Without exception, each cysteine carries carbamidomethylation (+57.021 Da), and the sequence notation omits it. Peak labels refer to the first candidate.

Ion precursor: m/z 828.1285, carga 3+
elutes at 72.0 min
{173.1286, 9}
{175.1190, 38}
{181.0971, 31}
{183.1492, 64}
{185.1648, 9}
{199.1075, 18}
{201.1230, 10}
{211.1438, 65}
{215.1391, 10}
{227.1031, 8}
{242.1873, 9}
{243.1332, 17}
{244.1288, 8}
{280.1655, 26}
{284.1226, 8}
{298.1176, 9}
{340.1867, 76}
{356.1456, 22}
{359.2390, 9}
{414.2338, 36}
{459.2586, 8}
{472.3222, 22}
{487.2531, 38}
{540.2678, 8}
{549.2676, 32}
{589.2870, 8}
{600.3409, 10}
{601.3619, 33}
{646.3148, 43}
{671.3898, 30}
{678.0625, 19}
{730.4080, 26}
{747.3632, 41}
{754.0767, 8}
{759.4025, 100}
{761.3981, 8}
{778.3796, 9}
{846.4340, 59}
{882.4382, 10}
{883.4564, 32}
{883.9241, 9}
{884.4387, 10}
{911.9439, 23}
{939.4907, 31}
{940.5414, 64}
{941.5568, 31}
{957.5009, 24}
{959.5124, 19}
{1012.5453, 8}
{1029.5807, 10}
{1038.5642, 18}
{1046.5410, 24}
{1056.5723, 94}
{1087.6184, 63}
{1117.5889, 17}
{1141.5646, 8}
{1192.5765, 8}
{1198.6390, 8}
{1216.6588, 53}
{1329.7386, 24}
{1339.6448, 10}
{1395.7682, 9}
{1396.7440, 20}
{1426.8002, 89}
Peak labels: 173.1286 (internal-TV-CO) | 175.1190 (y1) | 181.0971 (internal-PT-H2O) | 183.1492 (internal-PI-CO) | 199.1075 (internal-PT) | 201.1230 (internal-TV) | 211.1438 (internal-PI) | 215.1391 (internal-LE-CO) | 227.1031 (b2-NH3) | 243.1332 (internal-LE) | 244.1288 (b2) | 340.1867 (internal-PLE) | 356.1456 (internal-PEE) | 359.2390 (y3) | 414.2338 (y7^2) | 472.3222 (y4) | 487.2531 (internal-PLEF) | 540.2678 (internal-PEEIA) | 549.2676 (b5) | 600.3409 (internal-PLEFL) | 601.3619 (y5) | 646.3148 (b6) | 730.4080 (y6) | 759.4025 (b7) | 939.4907 (b9-H2O) | 940.5414 (y8) | 957.5009 (b9) | 1029.5807 (y19-H2O^2) | 1038.5642 (b10-H2O) | 1056.5723 (b10) | 1087.6184 (y9) | 1198.6390 (y10-H2O) | 1216.6588 (y10) | 1329.7386 (y11) | 1395.7682 (b13) | 1426.8002 (y12)
Best match: KDYAAPIPTVPLEFLPEEIALR (0.99)
Formula: C117H184N26O33 | Monoisotopic mass: 2481.3519 Da | Error: +4.7 ppm | Share of listed intensity explained: 72% | Taxon: Homo sapiens | Precursor neutral mass: 2481.364 Da

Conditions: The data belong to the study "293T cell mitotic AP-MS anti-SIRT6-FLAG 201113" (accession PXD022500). Taxonomy: Homo sapiens. Conditions of this sample: strain: HEK293T; material: cells; treatment: paclitaxel (mitotic arrest); time: mitosis; medium: DMEM with 10% fetal bovine serum; extract: anti-FLAG immunoprecipitation, in-gel digest. Proteins were digested with trypsin. Fragmentation by HCD; spectra measured on Q Exactive HF.